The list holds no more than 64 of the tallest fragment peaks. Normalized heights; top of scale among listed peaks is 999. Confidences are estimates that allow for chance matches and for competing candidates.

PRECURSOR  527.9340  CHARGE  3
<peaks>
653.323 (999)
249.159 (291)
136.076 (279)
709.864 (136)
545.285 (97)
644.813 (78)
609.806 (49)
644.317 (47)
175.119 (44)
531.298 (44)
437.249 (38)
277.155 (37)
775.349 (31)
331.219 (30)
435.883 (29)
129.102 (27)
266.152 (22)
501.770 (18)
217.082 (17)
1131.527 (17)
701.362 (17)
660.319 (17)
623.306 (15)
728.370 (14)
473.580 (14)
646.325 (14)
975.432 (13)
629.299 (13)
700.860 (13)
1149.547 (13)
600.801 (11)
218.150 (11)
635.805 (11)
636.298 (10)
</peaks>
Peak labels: 175.119 -> y1, 331.219 -> y2, 531.298 -> y4, 266.152 -> y4^2, 646.325 -> y5, 437.249 -> y7^2, 501.770 -> y8^2, 545.285 -> y9^2, 609.806 -> y10^2, 653.323 -> y11^2, 435.883 -> y11^3, 709.864 -> y12^2, 473.580 -> y12^3, 277.155 -> b2, 629.299 -> y5-17, 728.370 -> y6-17, 600.801 -> y10-18^2, 644.317 -> y11-18^2, 644.813 -> y11-17^2, 700.860 -> y12-18^2, 249.159 -> a2, 217.082 -> int SE, 136.076 -> imm Y, 701.362 -> y12-18^2 iso1
First choice: YISESEKVDAERR
Certainty: 99%
Formula: C66H108N20O25
Calculated monoisotopic mass: 1580.7794 Da
Precursor error: +0.5 ppm
Cleavages seen: 10 of 12
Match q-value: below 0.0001
From protein: Uncharacterized protein (Amuc_0332, B2UMW5)
Protein positions: 102-114
Taxon: Akkermansia muciniphila

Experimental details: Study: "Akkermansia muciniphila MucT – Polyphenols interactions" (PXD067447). The origin of the sample is Akkermansia muciniphila ATCC BAA-835. Sample conditions: strain: MucT (ATCC BAA-835); material: cells; medium: basal medium; treatment: vehicle control; time: 21 h. Protein cleavage by trypsin. Setup: Orbitrap Exploris 480, HCD.